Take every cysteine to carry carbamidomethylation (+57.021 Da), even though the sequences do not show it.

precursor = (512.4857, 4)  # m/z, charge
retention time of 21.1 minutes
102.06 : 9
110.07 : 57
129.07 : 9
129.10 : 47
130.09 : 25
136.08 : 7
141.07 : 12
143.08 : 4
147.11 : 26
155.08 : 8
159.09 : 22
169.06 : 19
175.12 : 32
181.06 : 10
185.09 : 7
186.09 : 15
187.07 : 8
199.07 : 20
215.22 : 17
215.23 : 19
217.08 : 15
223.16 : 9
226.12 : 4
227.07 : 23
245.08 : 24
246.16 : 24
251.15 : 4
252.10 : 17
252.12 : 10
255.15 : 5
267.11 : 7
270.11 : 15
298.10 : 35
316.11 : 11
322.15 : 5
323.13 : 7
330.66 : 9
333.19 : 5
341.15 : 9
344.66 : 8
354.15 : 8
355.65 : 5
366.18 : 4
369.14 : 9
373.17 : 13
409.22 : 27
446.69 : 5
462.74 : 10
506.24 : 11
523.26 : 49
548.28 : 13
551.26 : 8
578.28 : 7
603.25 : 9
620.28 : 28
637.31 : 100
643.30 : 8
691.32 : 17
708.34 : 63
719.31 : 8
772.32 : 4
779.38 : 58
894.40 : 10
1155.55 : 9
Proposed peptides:
  GQHEVHGM[+15.9949]PSANTHNTWK	probable, 90%
Modified residues: oxidation on M8 | Chemical formula: C86H127N29O28S | Cleavages seen: 8 of 17 | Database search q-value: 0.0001 | Protein's organism: Homo sapiens | Observed mass: 2045.914 Da | Stretches of unproven order: G1-Q2, H3-V5, P9-H14, N15-T16
Fragment matches: 102.06 (imm. E) | 110.07 (imm. H) | 129.10 (y1-H2O) | 130.09 (y1-NH3) | 147.11 (y1) | 159.09 (imm. W) | 169.06 (b2-NH3) | 186.09 (b2) | 333.19 (y2) | 344.66 (b6^2+) | 366.18 (int HEV) | 373.17 (b7^2+) | 446.69 (b8^2+) | 523.26 (a5) | 548.28 (y4) | 551.26 (b5) | 578.28 (y10^2+) | 1155.55 (y10)

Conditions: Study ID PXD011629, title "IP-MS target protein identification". The sample: material: SDS-PAGE gel band of immunoprecipitate; treatment: immunoprecipitation with monoclonal antibody; extract: antibody pull-down, in-gel digest. The digestion used trypsin. The experiment used HCD for fragmentation.